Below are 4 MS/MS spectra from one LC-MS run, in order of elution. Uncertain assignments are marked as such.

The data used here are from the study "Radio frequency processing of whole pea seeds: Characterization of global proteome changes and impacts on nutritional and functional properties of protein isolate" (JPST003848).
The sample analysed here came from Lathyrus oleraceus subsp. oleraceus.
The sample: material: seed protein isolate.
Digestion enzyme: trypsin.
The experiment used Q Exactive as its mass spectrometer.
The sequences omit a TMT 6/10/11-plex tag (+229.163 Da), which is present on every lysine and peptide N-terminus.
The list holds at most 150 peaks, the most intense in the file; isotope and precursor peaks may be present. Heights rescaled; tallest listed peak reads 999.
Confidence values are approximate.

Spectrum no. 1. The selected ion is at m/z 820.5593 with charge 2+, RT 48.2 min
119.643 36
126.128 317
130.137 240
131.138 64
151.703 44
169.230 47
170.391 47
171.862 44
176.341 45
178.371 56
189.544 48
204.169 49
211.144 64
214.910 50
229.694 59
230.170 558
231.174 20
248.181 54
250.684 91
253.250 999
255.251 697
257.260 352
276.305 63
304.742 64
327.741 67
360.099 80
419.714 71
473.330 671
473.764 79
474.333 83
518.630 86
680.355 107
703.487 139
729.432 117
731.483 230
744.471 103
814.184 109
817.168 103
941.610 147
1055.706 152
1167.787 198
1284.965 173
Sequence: SGKPLIIPK
Assignment confidence: 45%
Also possible: nothing close
Peak annotations:
- y2, 473.330
- tag ion, 230.170
- reporter ion, 126.128
- reporter ion, 130.137
- b3, 731.483
- b7, 1167.787
- b5, 941.610
- a3, 703.487
- y2 iso1, 474.333
- reporter ion, 131.138
- tag ion iso1, 231.174

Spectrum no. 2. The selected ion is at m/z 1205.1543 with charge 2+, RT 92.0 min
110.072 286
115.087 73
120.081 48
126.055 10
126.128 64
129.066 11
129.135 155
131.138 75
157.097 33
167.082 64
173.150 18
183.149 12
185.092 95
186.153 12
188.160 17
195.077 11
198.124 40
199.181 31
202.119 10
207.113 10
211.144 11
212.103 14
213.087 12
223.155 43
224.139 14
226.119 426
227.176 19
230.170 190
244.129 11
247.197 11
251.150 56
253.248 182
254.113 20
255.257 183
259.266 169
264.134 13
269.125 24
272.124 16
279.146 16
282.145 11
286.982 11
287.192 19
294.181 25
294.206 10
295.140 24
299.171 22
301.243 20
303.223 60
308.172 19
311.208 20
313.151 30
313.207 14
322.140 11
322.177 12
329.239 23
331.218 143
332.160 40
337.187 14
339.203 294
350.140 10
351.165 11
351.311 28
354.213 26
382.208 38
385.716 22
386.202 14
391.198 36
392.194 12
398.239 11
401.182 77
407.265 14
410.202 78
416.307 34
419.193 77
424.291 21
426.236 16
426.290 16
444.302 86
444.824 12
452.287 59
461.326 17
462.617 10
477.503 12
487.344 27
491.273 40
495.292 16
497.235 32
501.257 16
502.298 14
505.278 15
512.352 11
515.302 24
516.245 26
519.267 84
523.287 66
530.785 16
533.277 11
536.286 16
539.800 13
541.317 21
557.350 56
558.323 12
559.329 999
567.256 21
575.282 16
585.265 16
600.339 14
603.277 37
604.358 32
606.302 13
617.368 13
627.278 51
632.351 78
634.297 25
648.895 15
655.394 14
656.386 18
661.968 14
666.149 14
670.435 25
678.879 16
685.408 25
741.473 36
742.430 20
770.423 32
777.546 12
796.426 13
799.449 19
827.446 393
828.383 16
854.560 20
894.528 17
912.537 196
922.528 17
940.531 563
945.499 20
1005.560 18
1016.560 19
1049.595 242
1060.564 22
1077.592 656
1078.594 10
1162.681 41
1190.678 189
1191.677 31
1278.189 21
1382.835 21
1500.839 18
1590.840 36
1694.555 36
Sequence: TIDPNGLHLPSFSPSPQLIF
Assignment confidence: 99%
Also possible: nothing close
Calculated monoisotopic mass: 2408.2943 Da
Peak annotations:
- b3, 559.329
- b8, 1077.592
- b7, 940.531
- int(PQ), 226.119
- b6, 827.446
- int(PQL), 339.203
- imm(H), 110.072
- a8, 1049.595
- a7, 912.537
- tag ion, 230.170
- b9, 1190.678
- reporter ion, 129.135
- b1, 331.218
- int(PS), 185.092
- b2, 444.302
- int(PNGLH), 519.267
- int(PNGLHL), 632.351
- int(PSPQ), 410.202
- int(PSFS), 419.193
- reporter ion, 131.138
- int(PSPQL), 523.287
- int(PS-H2O), 167.082
- reporter ion, 126.128
- a1, 303.223
- int(PQLI), 452.287
- int(LH), 251.150
- imm(F), 120.081
- int(LH-CO), 223.155
- a9, 1162.681
- int(PSF), 332.160
- int(PQ-CO), 198.124
- int(PNGL), 382.208
- int(PSFSPS), 603.277
- b13-H2O, 1590.840
- a2, 416.307
- int(PS-CO), 157.097
- b5, 770.423
- int(LI-CO), 199.181
- b9 iso1, 1191.677
- int(SPQ), 313.151
- int(PSFSP), 516.245
- int(SPQ-H2O), 295.140
- int(PNG), 269.125
- b8-NH3, 1060.564
- b3-H2O, 541.317
- a5, 742.430
- int(SPS-H2O), 254.113
- b16^2, 945.499
- int(GLH), 308.172
- a6, 799.449
- int(LI), 227.176
- b4, 656.386
- b7-H2O, 922.528
- b2-H2O, 426.290
- int(SPS), 272.124
- b11-H2O^2, 678.879
- int(SPQL), 426.236
- int(PN), 212.103
- y5-NH3, 600.339
- int(PSP-H2O), 264.134
- b13-NH3^2, 796.426
- y5, 617.368
- int(LP-CO), 183.149
- int(DP), 213.087
- int(PSP), 282.145
- int(SFS), 322.140
- int(LP), 211.144
- b8 iso1, 1078.594

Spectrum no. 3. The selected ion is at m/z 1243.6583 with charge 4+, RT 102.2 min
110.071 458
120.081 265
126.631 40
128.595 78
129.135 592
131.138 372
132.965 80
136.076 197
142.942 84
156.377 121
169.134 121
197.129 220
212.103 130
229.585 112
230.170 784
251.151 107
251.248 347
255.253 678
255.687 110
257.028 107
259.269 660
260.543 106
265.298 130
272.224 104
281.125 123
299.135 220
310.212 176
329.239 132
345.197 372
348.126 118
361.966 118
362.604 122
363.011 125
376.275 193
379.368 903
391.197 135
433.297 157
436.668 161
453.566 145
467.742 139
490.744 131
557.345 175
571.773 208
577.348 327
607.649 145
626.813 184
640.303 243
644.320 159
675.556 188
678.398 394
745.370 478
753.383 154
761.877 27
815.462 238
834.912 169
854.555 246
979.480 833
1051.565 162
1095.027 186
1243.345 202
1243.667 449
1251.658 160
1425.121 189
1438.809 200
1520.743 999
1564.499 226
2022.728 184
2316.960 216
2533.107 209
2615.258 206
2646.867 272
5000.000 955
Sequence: DGQNTPHYHLQFFTLEPNSVFLPVLLHAAMVFYVHTGSGK selected as M+1
Assignment confidence: 80%
Also possible: DGQNTPHYHLQFFTLEPN[Deamidated]SVFLPVLLHAAMVFYVHTGSGK [5%]
Peak annotations (top candidate):
- b11, 1520.743
- b7, 979.480
- tag ion, 230.170
- reporter ion, 129.135
- b5, 745.370
- imm(H), 110.071
- y5, 678.398
- b1, 345.197
- reporter ion, 131.138
- y4, 577.348
- imm(F), 120.081
- b9^2, 640.303
- y6, 815.462
- int(PNS), 299.135
- b8^2, 571.773
- imm(Y), 136.076
- y1, 376.275
- int(LPV), 310.212
- b4, 644.320
- y2, 433.297
- int(PNS-H2O), 281.125

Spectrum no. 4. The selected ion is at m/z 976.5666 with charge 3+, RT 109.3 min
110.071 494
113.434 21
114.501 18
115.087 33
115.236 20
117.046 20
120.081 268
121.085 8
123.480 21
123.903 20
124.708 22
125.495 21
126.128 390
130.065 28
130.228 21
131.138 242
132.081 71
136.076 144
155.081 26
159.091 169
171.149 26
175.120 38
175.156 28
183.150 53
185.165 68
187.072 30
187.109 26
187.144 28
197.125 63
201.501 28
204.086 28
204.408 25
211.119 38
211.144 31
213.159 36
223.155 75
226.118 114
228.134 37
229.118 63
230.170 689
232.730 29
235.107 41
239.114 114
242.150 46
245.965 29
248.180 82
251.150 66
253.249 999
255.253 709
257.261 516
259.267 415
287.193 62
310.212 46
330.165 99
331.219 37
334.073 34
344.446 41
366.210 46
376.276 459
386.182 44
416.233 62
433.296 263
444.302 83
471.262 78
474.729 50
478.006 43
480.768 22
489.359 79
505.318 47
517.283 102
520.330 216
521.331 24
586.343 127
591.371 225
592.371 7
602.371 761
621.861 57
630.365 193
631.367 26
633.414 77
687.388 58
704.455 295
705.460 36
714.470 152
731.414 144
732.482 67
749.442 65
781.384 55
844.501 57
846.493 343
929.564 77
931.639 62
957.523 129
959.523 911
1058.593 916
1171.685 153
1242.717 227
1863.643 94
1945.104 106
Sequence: GETLTLDVLAVFTHILQPFPEK selected as M+1
Assignment confidence: 99%
Also possible: nothing close
Calculated monoisotopic mass: 2925.6621 Da
Peak annotations:
- b8, 1058.593
- b7, 959.523
- y3, 602.371
- tag ion, 230.170
- imm(H), 110.071
- y1, 376.276
- reporter ion, 126.128
- y5, 846.493
- imm(F), 120.081
- reporter ion, 131.138
- b10, 1242.717
- b4, 630.365
- b9, 1171.685
- b5, 731.414
- y6-NH3, 957.523
- int(TH), 239.114
- int(QP), 226.118
- b3, 517.283
- int(TLD), 330.165
- int(HI-CO), 223.155
- int(VL-CO), 185.165
- int(HI), 251.150
- y4, 749.442
- int(LD), 229.118
- b1, 287.193
- b2, 416.233
- b6, 844.501
- y2, 505.318
- int(LQ), 242.150
- int(FTH), 386.182
- int(TH-CO), 211.119
- int(VL), 213.159
- b4 iso1, 631.367
- imm(F) iso1, 121.085